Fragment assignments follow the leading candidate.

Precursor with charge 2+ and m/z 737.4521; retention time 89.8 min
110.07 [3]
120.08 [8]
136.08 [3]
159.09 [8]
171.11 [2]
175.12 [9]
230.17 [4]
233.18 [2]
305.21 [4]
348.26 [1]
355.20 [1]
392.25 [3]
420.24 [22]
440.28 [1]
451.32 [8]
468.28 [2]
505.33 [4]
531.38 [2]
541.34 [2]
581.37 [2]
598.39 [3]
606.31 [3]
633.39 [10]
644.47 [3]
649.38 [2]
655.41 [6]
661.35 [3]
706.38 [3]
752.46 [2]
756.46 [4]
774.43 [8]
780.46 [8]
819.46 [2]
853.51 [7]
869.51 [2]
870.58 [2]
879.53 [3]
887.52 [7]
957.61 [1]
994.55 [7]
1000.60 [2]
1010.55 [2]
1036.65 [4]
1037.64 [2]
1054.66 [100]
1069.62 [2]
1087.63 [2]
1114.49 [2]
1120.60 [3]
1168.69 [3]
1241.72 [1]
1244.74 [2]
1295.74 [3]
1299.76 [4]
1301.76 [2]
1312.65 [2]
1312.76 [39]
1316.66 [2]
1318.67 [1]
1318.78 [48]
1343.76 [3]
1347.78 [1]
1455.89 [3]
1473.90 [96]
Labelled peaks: 175.12 (y1 +R), 870.58 (y8), 957.61 (y9 +S), 1054.66 (y10 +P), 420.24 (b1 +[TMTpro]-D), 661.35 (b4 +PSG), 774.43 (b5 +L), 887.52 (b6 +L), 1000.60 (b7 +I), 1087.63 (b8 +S), 1036.65 (y10-18), 1037.64 (y10-17), 869.51 (b6-18), 1069.62 (b8-18), 1168.69 (b9-18), 392.25 (a1), 1473.90 (prec), 355.20 (int PSGL), 468.28 (int PSGLL), 581.37 (int PSGLLI), 305.21 (whole tag)
Sequences that fit:
#1 [TMTpro]-DPSGLLISVIR (high, 99%)
Molecular formula: C60[13C]7H117N15[15N]2O19
Monoisotopic mass: 1472.8887 Da
Intensity explained: 55%
From protein: Exocyst complex component 4 (Exoc4, Q62824)
Residues whose order the peaks leave open: V9-I10

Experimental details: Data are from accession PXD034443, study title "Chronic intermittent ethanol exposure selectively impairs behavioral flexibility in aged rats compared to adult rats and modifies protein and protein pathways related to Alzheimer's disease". Organism: Rattus norvegicus. The sample: material: hippocampus; time: young adult (8 weeks old at start); tmt mix: ethanol gavage and water gavage rats; fraction: 14. The proteins underwent trypsin digestion. Tandem mass spectra were obtained on Q Exactive HF.